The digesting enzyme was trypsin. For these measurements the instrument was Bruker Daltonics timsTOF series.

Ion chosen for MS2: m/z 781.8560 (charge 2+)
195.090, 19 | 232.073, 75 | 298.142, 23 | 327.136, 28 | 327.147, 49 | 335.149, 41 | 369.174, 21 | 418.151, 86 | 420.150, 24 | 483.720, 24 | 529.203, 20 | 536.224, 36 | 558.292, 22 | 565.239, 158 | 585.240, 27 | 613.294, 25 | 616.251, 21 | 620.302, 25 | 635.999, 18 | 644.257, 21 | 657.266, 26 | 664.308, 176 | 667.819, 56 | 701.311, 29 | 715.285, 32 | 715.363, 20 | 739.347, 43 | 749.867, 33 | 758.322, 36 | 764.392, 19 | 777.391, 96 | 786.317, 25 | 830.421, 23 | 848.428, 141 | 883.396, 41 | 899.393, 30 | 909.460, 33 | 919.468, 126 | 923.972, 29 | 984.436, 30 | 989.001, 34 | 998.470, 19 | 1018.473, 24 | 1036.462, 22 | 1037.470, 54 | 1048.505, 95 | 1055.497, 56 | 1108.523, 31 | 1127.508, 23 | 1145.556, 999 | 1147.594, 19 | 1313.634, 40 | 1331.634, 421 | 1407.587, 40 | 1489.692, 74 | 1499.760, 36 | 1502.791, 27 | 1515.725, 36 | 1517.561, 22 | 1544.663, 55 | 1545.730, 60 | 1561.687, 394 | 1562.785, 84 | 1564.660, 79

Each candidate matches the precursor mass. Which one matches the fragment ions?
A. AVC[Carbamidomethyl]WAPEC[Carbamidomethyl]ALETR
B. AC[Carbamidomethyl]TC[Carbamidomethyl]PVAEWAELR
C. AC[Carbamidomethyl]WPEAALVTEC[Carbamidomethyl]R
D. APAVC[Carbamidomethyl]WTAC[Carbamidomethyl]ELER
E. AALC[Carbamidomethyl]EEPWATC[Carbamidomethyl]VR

C (AC[Carbamidomethyl]WPEAALVTEC[Carbamidomethyl]R). Tally of matched b and y ions: 0 for A, 2 for B, 16 for C, 0 for D and 1 for E.

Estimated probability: 99%
Explained peaks:
  232.073 b2+
  335.149 y2+
  369.174 internal PEAA
  418.151 b3+
  565.239 y4+
  616.251 a5+
  644.257 b5+
  664.308 y5+
  715.285 b6+
  758.322 a7+
  777.391 y6+
  786.317 b7+
  830.421 y7-H2O+
  848.428 y7+
  899.393 b8+
  919.468 y8+
  998.470 b9+
  1048.505 y9+
  1145.556 y10+
  1313.634 y11-H2O+
  1331.634 y11+